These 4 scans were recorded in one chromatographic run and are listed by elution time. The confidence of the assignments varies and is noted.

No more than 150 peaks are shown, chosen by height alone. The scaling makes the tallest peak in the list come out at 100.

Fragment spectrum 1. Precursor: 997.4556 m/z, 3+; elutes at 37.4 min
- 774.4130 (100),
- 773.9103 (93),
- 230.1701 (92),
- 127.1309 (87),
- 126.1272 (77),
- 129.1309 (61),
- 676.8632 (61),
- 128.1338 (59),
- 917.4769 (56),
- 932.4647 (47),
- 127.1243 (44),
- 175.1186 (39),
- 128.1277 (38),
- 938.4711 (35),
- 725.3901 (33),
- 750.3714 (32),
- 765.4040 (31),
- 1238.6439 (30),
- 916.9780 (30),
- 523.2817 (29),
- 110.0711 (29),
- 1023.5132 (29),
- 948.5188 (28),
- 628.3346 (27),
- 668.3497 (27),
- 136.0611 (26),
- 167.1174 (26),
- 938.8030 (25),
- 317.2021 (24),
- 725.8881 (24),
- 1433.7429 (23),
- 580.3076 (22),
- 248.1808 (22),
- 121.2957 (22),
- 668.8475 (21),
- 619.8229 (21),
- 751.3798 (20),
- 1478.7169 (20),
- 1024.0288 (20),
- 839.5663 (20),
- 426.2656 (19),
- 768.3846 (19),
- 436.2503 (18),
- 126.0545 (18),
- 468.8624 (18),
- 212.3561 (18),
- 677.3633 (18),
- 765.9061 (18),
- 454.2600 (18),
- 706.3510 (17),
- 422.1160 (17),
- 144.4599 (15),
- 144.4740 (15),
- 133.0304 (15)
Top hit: [+229.1629]-SHS[+79.9663]GTS[+79.9663]PDNTAPPPPPPRPQPSHSR - weak, 40% / [+229.1629]-SHSGT[+79.9663]S[+79.9663]PDNTAPPPPPPRPQPSHSR - very weak, 25% / [+229.1629]-SHS[+79.9663]GT[+79.9663]SPDNTAPPPPPPRPQPSHSR - very weak, 10% / [+229.1629]-SHSGTS[+79.9663]PDNT[+79.9663]APPPPPPRPQPSHSR - very weak, 10% / something else - very weak, 15%
The peaks do not settle the modification site.
Annotation (first sequence):
- 110.07: imm H
- 126.13: reporter ion
- 127.12: reporter ion
- 127.13: reporter ion
- 128.13: reporter ion
- 128.13: reporter ion
- 129.13: reporter ion
- 175.12: y1
- 230.17: intact tag
- 317.20: b1
- 426.27: a2
- 436.25: b2-H2O
- 454.26: b2
- 523.28: b3-H3PO4
- 580.31: b4-H3PO4
- 619.82: y11-NH3++
- 628.33: y11++
- 668.35: y12-NH3++
- 668.85: y12-NH3++ M+1
- 676.86: y12++
- 677.36: y12++ M+1
- 725.39: y13++
- 725.89: y13++ M+1
- 765.40: y14-NH3++
- 765.91: y14-NH3++ M+1
- 773.91: y14++
- 774.41: y14++ M+1
- 916.98: y17++
- 917.48: y17++ M+1
- 1238.64: y11-NH3

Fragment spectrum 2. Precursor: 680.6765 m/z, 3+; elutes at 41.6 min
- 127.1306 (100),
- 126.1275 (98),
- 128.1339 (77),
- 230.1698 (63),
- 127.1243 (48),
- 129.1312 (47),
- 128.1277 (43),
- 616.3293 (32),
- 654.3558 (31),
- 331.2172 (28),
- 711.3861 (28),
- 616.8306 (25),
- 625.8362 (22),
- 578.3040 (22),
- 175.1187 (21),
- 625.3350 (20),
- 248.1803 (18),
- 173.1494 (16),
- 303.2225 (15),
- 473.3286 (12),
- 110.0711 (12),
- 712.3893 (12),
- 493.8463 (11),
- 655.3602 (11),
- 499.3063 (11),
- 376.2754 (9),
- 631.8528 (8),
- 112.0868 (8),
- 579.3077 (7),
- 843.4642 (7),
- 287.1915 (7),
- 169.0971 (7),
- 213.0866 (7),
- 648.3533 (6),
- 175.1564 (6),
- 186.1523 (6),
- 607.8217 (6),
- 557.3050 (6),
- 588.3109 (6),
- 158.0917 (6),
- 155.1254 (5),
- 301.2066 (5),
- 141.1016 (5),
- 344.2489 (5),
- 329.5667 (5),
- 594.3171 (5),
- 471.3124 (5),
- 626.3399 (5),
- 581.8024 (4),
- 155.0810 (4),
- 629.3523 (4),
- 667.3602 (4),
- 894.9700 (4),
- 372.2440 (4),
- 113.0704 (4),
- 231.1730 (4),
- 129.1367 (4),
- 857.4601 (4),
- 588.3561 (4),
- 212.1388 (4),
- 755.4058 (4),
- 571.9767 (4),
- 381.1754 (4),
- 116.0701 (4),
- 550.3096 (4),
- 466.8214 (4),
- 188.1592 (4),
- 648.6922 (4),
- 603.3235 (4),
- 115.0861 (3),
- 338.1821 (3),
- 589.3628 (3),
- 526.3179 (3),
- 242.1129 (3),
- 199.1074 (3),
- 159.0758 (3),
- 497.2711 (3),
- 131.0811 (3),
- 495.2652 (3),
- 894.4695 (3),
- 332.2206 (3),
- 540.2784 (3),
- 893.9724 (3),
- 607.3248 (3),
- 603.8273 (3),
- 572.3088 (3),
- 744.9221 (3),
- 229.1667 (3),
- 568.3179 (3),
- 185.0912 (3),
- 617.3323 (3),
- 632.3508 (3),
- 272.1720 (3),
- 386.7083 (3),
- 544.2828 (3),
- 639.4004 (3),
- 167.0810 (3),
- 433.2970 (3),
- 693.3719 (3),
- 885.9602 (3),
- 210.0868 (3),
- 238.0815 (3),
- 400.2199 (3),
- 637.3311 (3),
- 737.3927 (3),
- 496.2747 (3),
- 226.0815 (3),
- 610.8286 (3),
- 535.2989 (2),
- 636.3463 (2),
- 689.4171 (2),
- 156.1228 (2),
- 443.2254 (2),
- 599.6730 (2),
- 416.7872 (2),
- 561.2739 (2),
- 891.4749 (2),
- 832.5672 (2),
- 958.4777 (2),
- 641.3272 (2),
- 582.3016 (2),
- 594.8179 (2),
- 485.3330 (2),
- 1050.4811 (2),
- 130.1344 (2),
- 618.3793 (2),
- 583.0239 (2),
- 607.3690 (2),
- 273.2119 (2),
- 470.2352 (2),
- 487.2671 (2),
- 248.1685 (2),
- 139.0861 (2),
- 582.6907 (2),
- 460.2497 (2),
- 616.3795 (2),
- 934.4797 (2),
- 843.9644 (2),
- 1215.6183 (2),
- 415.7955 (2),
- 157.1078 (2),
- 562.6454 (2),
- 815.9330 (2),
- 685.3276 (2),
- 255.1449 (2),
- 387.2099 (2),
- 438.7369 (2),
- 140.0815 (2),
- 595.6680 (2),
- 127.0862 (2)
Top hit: [+229.1629]-TPAPDPGS[+79.9663]PRTPPPTSR - weak, 45% / [+229.1629]-TPAPDPGSPRT[+79.9663]PPPTSR - weak, 40%
The peaks do not settle the modification site.
Annotation (first sequence):
- 112.09: imm R-NH3
- 126.13: reporter ion
- 127.12: reporter ion
- 127.13: reporter ion
- 128.13: reporter ion
- 128.13: reporter ion
- 129.13: reporter ion
- 129.14: reporter ion
- 130.13: reporter ion
- 157.11: y1-H2O
- 158.09: y1-NH3
- 175.12: y1
- 230.17: intact tag
- 231.17: intact tag M+1
- 303.22: a1
- 331.22: b1
- 332.22: b1 M+1
- 381.18: internal PAPD
- 443.23: y4-NH3
- 460.25: y4
- 471.31: a3
- 499.31: b3
- 540.28: y5-NH3
- 557.31: y5
- 594.32: b10-H3PO4++
- 594.82: b10-H3PO4++ M+1
- 616.33: y12-H3PO4++
- 616.83: y12-H3PO4++ M+1
- 617.33: y12-H3PO4++ M+2
- 636.35: y6-H2O
- 637.33: y6-NH3
- 654.36: y6
- 655.36: y6 M+1
- 693.37: b5-H2O
- 711.39: b5
- 712.39: b5 M+1
- 737.39: y7-H2O
- 755.41: y7
- 934.48: b8-H3PO4

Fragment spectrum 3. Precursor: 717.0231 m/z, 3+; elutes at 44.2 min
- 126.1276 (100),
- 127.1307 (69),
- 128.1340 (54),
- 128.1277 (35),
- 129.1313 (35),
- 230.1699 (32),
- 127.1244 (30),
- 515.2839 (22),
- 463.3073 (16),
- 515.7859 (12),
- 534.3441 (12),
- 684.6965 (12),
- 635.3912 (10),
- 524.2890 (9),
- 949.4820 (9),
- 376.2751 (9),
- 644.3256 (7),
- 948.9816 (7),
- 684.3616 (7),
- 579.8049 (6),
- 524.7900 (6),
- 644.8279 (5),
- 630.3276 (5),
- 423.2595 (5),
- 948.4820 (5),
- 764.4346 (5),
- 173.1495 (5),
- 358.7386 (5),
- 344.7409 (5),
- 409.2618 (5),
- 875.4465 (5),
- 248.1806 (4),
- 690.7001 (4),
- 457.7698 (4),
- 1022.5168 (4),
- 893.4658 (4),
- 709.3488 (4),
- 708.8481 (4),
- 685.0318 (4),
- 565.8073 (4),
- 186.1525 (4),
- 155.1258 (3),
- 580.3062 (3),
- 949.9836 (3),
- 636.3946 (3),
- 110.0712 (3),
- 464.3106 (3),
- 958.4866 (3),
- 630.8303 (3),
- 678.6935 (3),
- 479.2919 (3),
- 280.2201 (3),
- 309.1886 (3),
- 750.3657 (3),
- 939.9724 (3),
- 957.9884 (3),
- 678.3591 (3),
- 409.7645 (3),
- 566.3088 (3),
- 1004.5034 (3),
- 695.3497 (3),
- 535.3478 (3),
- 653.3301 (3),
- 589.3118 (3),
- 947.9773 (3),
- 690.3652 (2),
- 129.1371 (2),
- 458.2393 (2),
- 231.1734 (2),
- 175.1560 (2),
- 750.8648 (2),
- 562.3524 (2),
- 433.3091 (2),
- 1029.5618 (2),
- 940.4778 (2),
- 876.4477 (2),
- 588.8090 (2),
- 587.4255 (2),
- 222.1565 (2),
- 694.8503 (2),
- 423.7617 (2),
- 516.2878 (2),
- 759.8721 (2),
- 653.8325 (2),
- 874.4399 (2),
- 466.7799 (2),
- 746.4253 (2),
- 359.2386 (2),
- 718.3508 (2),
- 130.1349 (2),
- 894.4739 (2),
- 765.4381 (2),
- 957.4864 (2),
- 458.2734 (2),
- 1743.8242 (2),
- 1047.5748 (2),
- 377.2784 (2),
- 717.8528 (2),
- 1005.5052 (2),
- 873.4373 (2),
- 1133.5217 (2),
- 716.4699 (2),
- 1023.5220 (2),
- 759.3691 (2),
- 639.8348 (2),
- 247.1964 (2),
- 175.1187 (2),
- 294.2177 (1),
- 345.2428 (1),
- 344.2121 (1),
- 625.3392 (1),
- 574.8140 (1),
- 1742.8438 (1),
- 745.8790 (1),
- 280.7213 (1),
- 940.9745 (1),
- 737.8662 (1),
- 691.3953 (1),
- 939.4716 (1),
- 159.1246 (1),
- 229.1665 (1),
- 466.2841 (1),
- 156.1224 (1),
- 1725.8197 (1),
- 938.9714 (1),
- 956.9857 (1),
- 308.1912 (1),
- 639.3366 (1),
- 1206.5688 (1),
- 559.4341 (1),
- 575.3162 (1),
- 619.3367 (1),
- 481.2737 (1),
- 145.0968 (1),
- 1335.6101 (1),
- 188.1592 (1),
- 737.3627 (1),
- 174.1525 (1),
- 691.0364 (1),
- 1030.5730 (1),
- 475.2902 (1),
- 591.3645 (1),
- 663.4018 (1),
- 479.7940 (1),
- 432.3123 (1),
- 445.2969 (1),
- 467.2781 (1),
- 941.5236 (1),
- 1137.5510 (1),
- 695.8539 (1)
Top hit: [+229.1629]-K[+229.1629]EES[+79.9663]DEEETASK[+229.1629] - very strong, 99%
Precursor error: +1.4 ppm | Bond coverage: 10 of 11
Annotation:
- 126.13: reporter ion
- 127.12: reporter ion
- 127.13: reporter ion
- 128.13: reporter ion
- 128.13: reporter ion
- 129.13: reporter ion
- 129.14: reporter ion
- 130.13: reporter ion
- 230.17: intact tag
- 231.17: intact tag M+1
- 294.22: b1++
- 358.74: b2++
- 359.24: b2++ M+1
- 376.28: y1
- 377.28: y1 M+1
- 423.26: b3++
- 423.76: b3++ M+1
- 445.30: y2-H2O
- 457.77: b4-H3PO4++
- 458.27: b4-H3PO4++ M+1
- 463.31: y2
- 464.31: y2 M+1
- 515.28: b5-H3PO4++
- 515.79: b5-H3PO4++ M+1
- 516.29: b5-H3PO4++ M+2
- 534.34: y3
- 535.35: y3 M+1
- 559.43: a1
- 579.80: b6-H3PO4++
- 580.31: b6-H3PO4++ M+1
- 587.43: b1
- 635.39: y4
- 636.39: y4 M+1
- 644.33: b7-H3PO4++
- 644.83: b7-H3PO4++ M+1
- 684.36: parent-H3PO4+++
- 684.70: parent-H3PO4+++ M+1
- 685.03: parent-H3PO4+++ M+2
- 708.85: b8-H3PO4++
- 709.35: b8-H3PO4++ M+1
- 746.43: y5-H2O
- 759.37: b9-H3PO4++
- 759.87: b9-H3PO4++ M+1
- 764.43: y5
- 765.44: y5 M+1
- 1004.50: y7-H2O
- 1005.51: y7-H2O M+1
- 1022.52: y7
- 1023.52: y7 M+1
- 1029.56: b5-H3PO4
- 1030.57: b5-H3PO4 M+1
- 1137.55: y8
- 1206.57: y9-H3PO4
- 1335.61: y10-H3PO4

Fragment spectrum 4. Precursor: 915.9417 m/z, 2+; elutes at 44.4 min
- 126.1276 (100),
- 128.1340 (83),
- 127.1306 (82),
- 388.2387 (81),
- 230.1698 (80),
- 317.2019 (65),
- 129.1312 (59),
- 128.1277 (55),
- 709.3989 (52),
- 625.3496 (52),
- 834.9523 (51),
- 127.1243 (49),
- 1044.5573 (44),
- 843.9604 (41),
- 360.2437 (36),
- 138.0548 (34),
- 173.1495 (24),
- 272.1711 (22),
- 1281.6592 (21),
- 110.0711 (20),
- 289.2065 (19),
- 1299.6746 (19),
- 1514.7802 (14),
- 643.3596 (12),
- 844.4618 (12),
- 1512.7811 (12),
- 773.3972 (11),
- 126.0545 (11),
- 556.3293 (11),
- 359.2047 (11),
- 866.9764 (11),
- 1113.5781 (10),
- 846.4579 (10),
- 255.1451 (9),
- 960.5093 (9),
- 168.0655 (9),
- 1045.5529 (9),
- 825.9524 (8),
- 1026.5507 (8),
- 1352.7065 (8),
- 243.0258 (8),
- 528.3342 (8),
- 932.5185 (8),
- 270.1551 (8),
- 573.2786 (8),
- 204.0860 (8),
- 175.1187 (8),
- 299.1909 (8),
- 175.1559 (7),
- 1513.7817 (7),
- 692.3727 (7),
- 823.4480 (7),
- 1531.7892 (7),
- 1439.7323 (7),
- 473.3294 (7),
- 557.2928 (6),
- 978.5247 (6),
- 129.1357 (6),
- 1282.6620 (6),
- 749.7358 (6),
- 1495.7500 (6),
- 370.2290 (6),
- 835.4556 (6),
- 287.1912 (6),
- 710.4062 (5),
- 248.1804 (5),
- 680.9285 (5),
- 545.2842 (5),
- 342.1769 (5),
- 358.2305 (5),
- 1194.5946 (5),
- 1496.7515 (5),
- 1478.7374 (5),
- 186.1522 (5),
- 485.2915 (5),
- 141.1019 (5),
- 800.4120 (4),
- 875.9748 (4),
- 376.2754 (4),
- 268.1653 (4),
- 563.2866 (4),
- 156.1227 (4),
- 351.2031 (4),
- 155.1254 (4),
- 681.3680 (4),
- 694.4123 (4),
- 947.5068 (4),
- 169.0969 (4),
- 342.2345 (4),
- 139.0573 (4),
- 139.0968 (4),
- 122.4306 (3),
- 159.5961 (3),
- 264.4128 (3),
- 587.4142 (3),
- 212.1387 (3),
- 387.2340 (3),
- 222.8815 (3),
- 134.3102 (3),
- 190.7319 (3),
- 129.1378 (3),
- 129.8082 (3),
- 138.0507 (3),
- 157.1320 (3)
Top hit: [+229.1629]-SAPASPT[+79.9663]HPGLM[+15.9949]SPR - strong, 95%
Precursor error: -0.5 ppm | Bond coverage: 9 of 14 | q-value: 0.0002
Annotation:
- 110.07: imm H
- 126.13: reporter ion
- 127.12: reporter ion
- 127.13: reporter ion
- 128.13: reporter ion
- 128.13: reporter ion
- 129.13: reporter ion
- 129.14: reporter ion
- 129.14: reporter ion
- 175.12: y1
- 230.17: intact tag
- 255.15: y2-NH3
- 268.17: internal PGL
- 272.17: y2
- 289.21: a1
- 317.20: b1
- 342.18: y3-NH3
- 359.20: y3
- 360.24: a2
- 370.23: b2-H2O
- 388.24: b2
- 485.29: b3
- 528.33: a4
- 556.33: b4
- 625.35: b5-H2O
- 643.36: b5
- 709.40: y7-CH4SO
- 710.41: y7-CH4SO M+1
- 773.40: y7
- 823.45: b7-H3PO4
- 846.46: y8-CH4SO
- 960.51: b8-H3PO4

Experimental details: Material from Homo sapiens was analysed. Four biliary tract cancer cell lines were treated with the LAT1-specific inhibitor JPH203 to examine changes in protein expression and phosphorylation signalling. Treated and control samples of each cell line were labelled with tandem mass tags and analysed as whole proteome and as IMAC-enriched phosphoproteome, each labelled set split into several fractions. Conditions of this sample: strain: HuCCT1; material: biliary tract cancer cells; extract: IMAC phosphopeptide enrichment. The protease used was trypsin. Mass spectrometer: Q Exactive.